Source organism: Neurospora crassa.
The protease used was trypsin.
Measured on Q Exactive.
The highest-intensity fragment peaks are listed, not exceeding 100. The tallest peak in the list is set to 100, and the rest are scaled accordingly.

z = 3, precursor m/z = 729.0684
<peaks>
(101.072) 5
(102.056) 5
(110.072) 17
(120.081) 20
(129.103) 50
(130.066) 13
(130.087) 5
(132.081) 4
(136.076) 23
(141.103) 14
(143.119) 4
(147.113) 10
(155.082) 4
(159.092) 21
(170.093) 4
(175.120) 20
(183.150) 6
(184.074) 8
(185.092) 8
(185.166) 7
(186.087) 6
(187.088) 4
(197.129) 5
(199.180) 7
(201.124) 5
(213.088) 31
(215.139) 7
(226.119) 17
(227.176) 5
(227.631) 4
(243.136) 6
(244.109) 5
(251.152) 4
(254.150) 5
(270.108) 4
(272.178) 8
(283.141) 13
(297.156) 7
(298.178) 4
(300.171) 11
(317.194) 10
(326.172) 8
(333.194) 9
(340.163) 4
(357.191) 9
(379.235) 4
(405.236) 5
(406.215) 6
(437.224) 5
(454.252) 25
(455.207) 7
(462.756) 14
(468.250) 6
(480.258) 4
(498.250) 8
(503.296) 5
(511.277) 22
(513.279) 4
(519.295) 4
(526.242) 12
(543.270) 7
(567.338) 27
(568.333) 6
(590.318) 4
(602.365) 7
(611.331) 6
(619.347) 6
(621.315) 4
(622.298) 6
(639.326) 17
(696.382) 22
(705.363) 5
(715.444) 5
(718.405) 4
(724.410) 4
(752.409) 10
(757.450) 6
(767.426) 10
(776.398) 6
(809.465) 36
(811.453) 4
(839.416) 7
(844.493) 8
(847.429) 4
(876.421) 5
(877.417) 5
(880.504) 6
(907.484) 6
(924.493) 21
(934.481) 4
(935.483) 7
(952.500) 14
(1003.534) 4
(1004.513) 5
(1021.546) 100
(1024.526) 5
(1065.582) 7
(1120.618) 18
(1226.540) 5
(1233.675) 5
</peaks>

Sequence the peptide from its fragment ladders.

A neutral mass of 2184.183 Da follows from the precursor at m/z 729.0684 with charge 3+.

y series, read from the C-terminus, beginning at water plus a proton (19.018):
y1 175.120: +156.102 = R
y3 317.194: +142.074 = maybe A + A
y4 454.252: +137.058 = H
y5 567.338: +113.086 = L/I
y6 696.382: +129.044 = E
y7 809.465: +113.083 = L/I
y8 924.493: +115.028 = D
y9 1021.546: +97.053 = P
y10 1120.618: +99.072 = V
How far from the last y ion to MH+? 1064.57 = a gap, not read here

With a proton (1.007) as the starting point, the b ladder from the N-terminus reads:
b2 186.087: +185.080 = maybe A + N, or G + Q; order not shown
b? 468.250: +282.163 = a gap, not read here
b? 839.416: +371.166 = a gap, not read here
b? 952.500: +113.084 = L/I
b? 1065.582: +113.082 = L/I

The steps fix <gap 185.080><gap 282.163><gap 371.166>LLVPDLELH<gap 142.074>R, where a mass stands for residues that they leave open. L = Leu or Ile.

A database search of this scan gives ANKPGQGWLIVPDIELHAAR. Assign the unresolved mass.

The gap of 185.080 is AN, calculated 185.080.
The gap of 282.163 is KPG, calculated 282.169.
The gap of 371.166 is QGW, calculated 371.159.
The gap of 142.074 is AA, calculated 142.074.
Its calculated mass is 2184.180 Da, and the precursor gives 2184.183.

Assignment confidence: high
What each peak is: immonium Q (101.072); immonium E (102.056); immonium H (110.072); internal-PG (155.082); immonium W (159.092); y1 (175.120); internal-PD-CO (185.092); b2 (186.087); internal-VP (197.129); internal-LI-CO (199.180); internal-PD (213.088); internal-IE-CO (215.139); b5-NH3 2+ (226.119); internal-LI (227.176); y4 2+ (227.631); internal-IE (243.136); internal-GW (244.109); internal-LH (251.152); internal-PGQ (283.141); b3-NH3 (297.156); y3-NH3 (300.171); y3 (317.194); internal-PDI (326.172); internal-PGQG (340.163); internal-GWL (357.191); y7 2+ (405.236); y4-NH3 (437.224); y4 (454.252); y8 2+ (462.756); b5 (468.250); y9 2+ (511.277); internal-PGQGW (526.242); y5 (567.338); internal-PGQGWL (639.326); y6 (696.382); internal-PDIELH (705.363); y7 (809.465); b8 (839.416); y8 (924.493); b9-H2O (934.481); b9-NH3 (935.483); b9 (952.500); y9-H2O (1003.534); y9-NH3 (1004.513); y9 (1021.546); b10 (1065.582); y10 (1120.618)